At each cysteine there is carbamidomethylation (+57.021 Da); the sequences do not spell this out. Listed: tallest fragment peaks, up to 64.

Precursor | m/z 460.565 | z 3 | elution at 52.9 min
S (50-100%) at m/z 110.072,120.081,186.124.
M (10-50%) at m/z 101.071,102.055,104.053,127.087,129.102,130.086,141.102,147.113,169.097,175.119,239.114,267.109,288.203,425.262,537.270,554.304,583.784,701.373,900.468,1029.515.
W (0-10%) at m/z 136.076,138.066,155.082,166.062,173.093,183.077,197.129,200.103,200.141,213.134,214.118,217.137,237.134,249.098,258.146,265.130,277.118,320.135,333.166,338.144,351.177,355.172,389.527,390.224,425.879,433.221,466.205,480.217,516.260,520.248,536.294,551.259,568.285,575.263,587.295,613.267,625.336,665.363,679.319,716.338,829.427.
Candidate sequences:
* NVHEAQFEHLR (firm)
Modifications: none | Theoretical neutral mass: 1378.6742 Da | Intensity explained: 72% | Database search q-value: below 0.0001 | Precursor neutral mass: 1378.673 Da | Order not fixed by the main ion series: N1-V2
Fragment matches:
mz,ion
175.119,y1
288.203,y2
425.262,y3
213.134,y3++
554.304,y4
701.373,y5
829.427,y6
900.468,y7
1029.515,y8
583.784,y9++
389.527,y9+++
214.118,b2
351.177,b3
480.217,b4
551.259,b5
679.319,b6
536.294,y4-H2O
537.270,y4-NH3
333.166,b3-H2O
186.124,a2
200.103,int. AQ
237.134,int. VH
239.114,int. HE-CO
249.098,int. HE-H2O
267.109,int. HE
277.118,int. FE
320.135,int. HEA-H2O
338.144,int. HEA
466.205,int. HEAQ
101.071,imm Q
102.055,imm E
110.072,imm H
120.081,imm F

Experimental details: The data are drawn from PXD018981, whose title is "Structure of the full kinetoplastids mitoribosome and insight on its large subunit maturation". Species listed for the study: Leishmania tarentolae and Trypanosoma cruzi cruzi. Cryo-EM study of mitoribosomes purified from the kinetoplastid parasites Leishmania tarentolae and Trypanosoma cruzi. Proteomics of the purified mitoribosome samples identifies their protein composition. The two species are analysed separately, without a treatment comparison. Digestion of the proteins employed trypsin. The mass spectrometer was Q Exactive.